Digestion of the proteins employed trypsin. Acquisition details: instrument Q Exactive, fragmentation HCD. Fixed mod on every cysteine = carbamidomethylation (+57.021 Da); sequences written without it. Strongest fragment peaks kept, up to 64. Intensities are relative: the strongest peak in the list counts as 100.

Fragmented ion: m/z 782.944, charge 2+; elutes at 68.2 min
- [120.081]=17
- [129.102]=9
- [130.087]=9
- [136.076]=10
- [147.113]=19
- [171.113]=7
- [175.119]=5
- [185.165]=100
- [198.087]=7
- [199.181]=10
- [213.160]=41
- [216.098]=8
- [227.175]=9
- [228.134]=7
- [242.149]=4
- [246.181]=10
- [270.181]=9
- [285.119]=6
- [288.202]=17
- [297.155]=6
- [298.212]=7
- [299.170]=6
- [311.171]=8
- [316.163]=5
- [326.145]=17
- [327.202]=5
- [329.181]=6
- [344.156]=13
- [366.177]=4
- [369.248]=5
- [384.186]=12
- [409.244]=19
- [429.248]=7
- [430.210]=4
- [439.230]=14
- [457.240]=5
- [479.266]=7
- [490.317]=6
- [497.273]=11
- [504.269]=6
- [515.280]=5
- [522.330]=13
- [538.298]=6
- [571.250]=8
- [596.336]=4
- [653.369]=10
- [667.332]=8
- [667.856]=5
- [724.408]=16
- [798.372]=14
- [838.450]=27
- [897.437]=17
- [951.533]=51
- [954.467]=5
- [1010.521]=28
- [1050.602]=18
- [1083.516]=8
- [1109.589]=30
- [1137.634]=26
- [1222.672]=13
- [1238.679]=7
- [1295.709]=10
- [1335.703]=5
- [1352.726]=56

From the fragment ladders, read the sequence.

A precursor at m/z 782.944 with charge 2+ means a neutral mass of 1563.873 Da.

Here is the y series, read from the C-terminus and starting from water plus a proton (19.018):
y1 147.113: +128.095 = K
y2 246.181: +99.068 = V
y3 409.244: +163.063 = Y
y4 522.330: +113.086 = L/I
y5 653.369: +131.039 = M
y6 724.408: +71.039 = A
y7 838.450: +114.042 = N
y8 951.533: +113.083 = L/I
y9 1050.602: +99.069 = V
y10 1137.634: +87.032 = S
y11 1238.679: +101.045 = T
y12 1295.709: +57.030 = G
y13 1352.726: +57.017 = G
From the end of the y ladder to the whole peptide (MH+): 212.15 = a gap consistent with L/I + V

Series: b; read from: N-terminus; start: a proton (1.007):
b2 213.160: +212.153 = a gap consistent with L/I + V
b3 270.181: +57.021 = G
b4 327.202: +57.021 = G
b6 515.280: +188.078 = a gap consistent with G + M, or S + T

From these steps alone: <212.153>GGTSVLNAMLYVK. Leu and Ile weigh the same, so both are written L.

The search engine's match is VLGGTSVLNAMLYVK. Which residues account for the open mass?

The gap of 212.153 is VL, calculated 212.152.
Whole peptide: calculated 1563.869 Da, measured 1563.873.

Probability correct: 99%
Peak labels: y1-H2O at 129.102; y1-NH3 at 130.087; imm(Y) at 136.076; y1 at 147.113; internal LG at 171.113; a2 at 185.165; b2 at 213.160; internal LN at 228.134; y2 at 246.181; b3 at 270.181; internal LNA at 299.170; b4 at 327.202; internal LGGT at 329.181; y3 at 409.244; internal LNAM at 430.210; b6-H2O at 497.273; b6 at 515.280; y4 at 522.330; b7-H2O at 596.336; y5 at 653.369; y13-H2O^2 at 667.856; y6 at 724.408; y7 at 838.450; y8 at 951.533; y9 at 1050.602; y10 at 1137.634; y11 at 1238.679; y12 at 1295.709; y13-NH3 at 1335.703; y13 at 1352.726
Further peaks fit a co-eluting peptide: GTGGAIVLVMYDEIK, 2+, precursor 783.42. Ions: b3 at 216.098; b5 at 344.156; b6 at 457.240; y4 at 504.269; y5 at 667.332; y6 at 798.372; y7 at 897.437; y8 at 1010.521; y9 at 1109.589; y10 at 1222.672